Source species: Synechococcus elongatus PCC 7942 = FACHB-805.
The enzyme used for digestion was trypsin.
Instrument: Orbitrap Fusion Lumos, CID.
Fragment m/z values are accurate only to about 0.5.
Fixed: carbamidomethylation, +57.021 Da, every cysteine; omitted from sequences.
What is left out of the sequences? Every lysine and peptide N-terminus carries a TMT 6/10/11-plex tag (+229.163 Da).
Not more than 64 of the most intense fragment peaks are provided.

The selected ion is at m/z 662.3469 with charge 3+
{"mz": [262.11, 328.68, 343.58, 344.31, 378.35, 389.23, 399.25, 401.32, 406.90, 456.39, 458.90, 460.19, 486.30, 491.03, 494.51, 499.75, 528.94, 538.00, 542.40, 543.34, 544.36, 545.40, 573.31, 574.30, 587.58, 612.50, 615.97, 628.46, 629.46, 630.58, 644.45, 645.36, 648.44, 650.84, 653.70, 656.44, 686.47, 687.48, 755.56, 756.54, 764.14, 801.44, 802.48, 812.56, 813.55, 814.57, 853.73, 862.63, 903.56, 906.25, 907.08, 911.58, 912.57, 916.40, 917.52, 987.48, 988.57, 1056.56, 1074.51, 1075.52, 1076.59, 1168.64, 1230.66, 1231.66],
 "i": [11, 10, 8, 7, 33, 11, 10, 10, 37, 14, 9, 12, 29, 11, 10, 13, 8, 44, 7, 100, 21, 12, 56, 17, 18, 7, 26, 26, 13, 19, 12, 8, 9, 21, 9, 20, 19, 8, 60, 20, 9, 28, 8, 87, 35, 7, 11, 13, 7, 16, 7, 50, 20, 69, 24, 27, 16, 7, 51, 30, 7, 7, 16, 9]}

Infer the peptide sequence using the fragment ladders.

The precursor appears at m/z 662.3469 with charge 3+; its neutral mass is 1984.019 Da.

From a start of water plus a proton (19.018), the y ions read from the C-terminal end:
y2 262.11: +243.09 = a gap (could be D + Q, or E + N, or G + W, or R + S, in either order)
y3 399.25: +137.14 = H
y4 486.30: +87.05 = S
y5 573.31: +87.01 = S
y6 686.47: +113.16 = L/I
y7 801.44: +114.97 = D
y8 916.40: +114.96 = D
y9 987.48: +71.08 = A
y10 1074.51: +87.03 = S
y ion 1230.66: +156.15 = a gap (could be R, or G + V, in either order)
What is left from the last y ion to MH+: 754.37 = a stretch of undetermined residues

We read the b series from the N-terminus, starting from a proton (1.007):
b1 344.31: +343.30 = N with the terminal +229.16
b3 543.34: +199.03 = a gap (could be A + Q, in either order)
b4 656.44: +113.10 = L/I
b5 755.56: +99.12 = V
b6 812.56: +57.00 = G
b7 911.58: +99.02 = V

Partial sequence: N(199.03 Da)LVGVSADDLSSH(243.09 Da). I and L are not distinguished.

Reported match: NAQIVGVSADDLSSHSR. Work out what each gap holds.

Gap 199.03 -> AQ (199.096)
Gap 243.09 -> SR (243.133)
Calculated mass 1984.018 Da; observed 1984.019 Da.

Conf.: firm, 99%
Interpreted peaks: {"y2": 262.11, "b1": 344.31, "b5++": 378.35, "y3": 399.25, "y7++": 401.32, "b6++": 406.90, "y8++": 458.90, "y4": 486.30, "b8-H2O++": 491.03, "y9++": 494.51, "b8++": 499.75, "y10-H2O++": 528.94, "y10++": 538.00, "b3": 543.34, "b3 isotope": 544.36, "y5": 573.31, "y5 isotope": 574.30, "y11++": 587.58, "y12++": 615.97, "a4": 628.46, "b11++": 650.84, "b4": 656.44, "y6": 686.47, "y6 isotope": 687.48, "b5": 755.56, "b5 isotope": 756.54, "y7": 801.44, "y7 isotope": 802.48, "b6": 812.56, "b6 isotope": 813.55, "b15++": 862.63, "b16++": 906.25, "b7": 911.58, "b7 isotope": 912.57, "y8": 916.40, "y8 isotope": 917.52, "y9": 987.48, "y9 isotope": 988.57, "y10-H2O": 1056.56, "y10": 1074.51, "y10 isotope": 1075.52, "y12": 1230.66, "y12 isotope": 1231.66}